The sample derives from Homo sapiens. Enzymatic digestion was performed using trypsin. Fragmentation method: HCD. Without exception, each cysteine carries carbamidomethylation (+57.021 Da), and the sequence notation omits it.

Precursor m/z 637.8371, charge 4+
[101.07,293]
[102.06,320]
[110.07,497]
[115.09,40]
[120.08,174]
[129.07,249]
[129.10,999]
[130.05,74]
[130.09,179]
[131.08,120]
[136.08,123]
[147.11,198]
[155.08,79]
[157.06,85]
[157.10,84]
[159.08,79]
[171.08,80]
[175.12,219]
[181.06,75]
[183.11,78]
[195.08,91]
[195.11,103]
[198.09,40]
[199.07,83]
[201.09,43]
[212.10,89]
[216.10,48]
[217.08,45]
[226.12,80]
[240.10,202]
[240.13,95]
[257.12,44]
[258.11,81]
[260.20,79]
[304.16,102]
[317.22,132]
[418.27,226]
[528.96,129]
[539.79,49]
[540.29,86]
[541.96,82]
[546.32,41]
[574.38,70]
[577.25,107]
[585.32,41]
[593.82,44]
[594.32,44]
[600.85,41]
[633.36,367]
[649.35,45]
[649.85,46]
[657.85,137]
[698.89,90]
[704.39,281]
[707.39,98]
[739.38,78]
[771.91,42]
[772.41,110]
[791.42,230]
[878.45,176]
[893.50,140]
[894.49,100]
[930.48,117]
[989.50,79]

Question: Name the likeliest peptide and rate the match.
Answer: KKQEESSLKQQVEQSSASQTGIK
Posterior probability: 99%

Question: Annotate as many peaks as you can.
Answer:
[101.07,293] imm. Q
[102.06,320] imm. E
[110.07,497] none
[115.09,40] none
[120.08,174] none
[129.07,249] none
[129.10,999] b2^2
[130.05,74] none
[130.09,179] y1-17
[131.08,120] internal-SA-28
[136.08,123] none
[147.11,198] y1
[155.08,79] none
[157.06,85] none
[157.10,84] none
[159.08,79] internal-SA
[171.08,80] none
[175.12,219] none
[181.06,75] none
[183.11,78] none
[195.08,91] none
[195.11,103] none
[198.09,40] internal-QS-18
[199.07,83] internal-ES-18
[201.09,43] none
[212.10,89] none
[216.10,48] internal-QS
[217.08,45] internal-ES
[226.12,80] none
[240.10,202] internal-QE-18
[240.13,95] none
[257.12,44] internal-QQ
[258.11,81] internal-QE
[260.20,79] y2
[304.16,102] none
[317.22,132] y3
[418.27,226] y4
[528.96,129] none
[539.79,49] none
[540.29,86] y15^3
[541.96,82] none
[546.32,41] y5
[574.38,70] none
[577.25,107] none
[585.32,41] none
[593.82,44] b10^2
[594.32,44] none
[600.85,41] none
[633.36,367] y6
[649.35,45] b11-17^2
[649.85,46] b11-17^2 iso1
[657.85,137] b11^2
[698.89,90] none
[704.39,281] y7
[707.39,98] b12^2
[739.38,78] none
[771.91,42] b13^2
[772.41,110] none
[791.42,230] y8
[878.45,176] y9
[893.50,140] none
[894.49,100] none
[930.48,117] b8
[989.50,79] y10-17

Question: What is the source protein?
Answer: Serine/threonine-protein kinase WNK1 (WNK1, Q9H4A3), residues 582 to 604.

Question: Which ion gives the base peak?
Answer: The peak at m/z 129.10 is b2^2: the first 2 residues (KK), charge 2+.

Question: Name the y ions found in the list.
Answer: y1, y2, y3, y4, y5, y6, y7, y8, y9 and y15.